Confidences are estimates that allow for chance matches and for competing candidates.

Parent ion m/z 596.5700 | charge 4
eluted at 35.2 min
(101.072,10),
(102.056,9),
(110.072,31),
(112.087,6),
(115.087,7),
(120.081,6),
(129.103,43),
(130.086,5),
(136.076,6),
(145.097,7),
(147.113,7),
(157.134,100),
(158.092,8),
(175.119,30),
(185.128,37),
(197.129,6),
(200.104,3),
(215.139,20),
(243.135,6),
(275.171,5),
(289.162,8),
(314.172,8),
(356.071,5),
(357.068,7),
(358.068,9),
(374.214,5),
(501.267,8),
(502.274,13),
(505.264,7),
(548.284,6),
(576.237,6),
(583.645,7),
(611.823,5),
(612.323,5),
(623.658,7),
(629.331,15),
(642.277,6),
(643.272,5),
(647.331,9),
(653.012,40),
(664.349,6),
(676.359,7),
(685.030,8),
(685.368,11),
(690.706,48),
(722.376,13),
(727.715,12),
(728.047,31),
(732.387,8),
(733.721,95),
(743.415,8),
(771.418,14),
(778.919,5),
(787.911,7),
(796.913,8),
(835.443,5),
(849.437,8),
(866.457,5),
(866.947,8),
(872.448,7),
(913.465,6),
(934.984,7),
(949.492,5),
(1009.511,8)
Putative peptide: ALELAHRELQGRHEQLQAQR (prob. 90%)
Modifications: none | Chemical formula: C100H167N37O31 | Precursor error: -5.0 ppm | Explained intensity: 66% | Bonds covered: 15 of 19 | Protein: Coiled-coil domain-containing protein 88B (CCDC88B, A6NC98) | Position in protein: 1108-1127 | Precursor neutral mass: 2382.251 Da
Explained peaks:
a(2): 157.134
y(18)³⁺: 733.721
y(17)³⁺: 690.706
y(16)³⁺: 653.012
b(2): 185.128
immonium H: 110.072
y(1): 175.119
int LE-CO: 215.139
y(15)³⁺: 629.331
y(19)³⁺: 771.418
y(4): 502.274
immonium Q: 101.072
immonium E: 102.056
y(13)²⁺: 796.913
y(8): 1009.511
y(6): 743.415
y(12)²⁺: 732.387
b(3): 314.172
y(1)-NH3: 158.092
y(7): 872.448
y(15)-NH3²⁺: 934.984
y(8)²⁺: 505.264
y(14)³⁺: 583.645
y(13)-H2O²⁺: 787.911
int LE: 243.135
immonium R-NH3: 112.087
y(10)²⁺+i: 612.323
y(3): 374.214
y(14)-NH3²⁺: 866.457
y(10)²⁺: 611.823
int QA: 200.104

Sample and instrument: Sample from Homo sapiens. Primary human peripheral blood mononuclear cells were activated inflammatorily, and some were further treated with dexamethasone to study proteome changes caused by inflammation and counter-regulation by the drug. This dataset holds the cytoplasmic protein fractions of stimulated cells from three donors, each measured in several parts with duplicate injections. Conditions of this sample: material: peripheral blood mononuclear cells; treatment: inflammatory stimulation; extract: cytoplasmic protein fraction; method: Q Exactive, shotgun LC-MS/MS. enzyme=trypsin. Peptides were fragmented with HCD.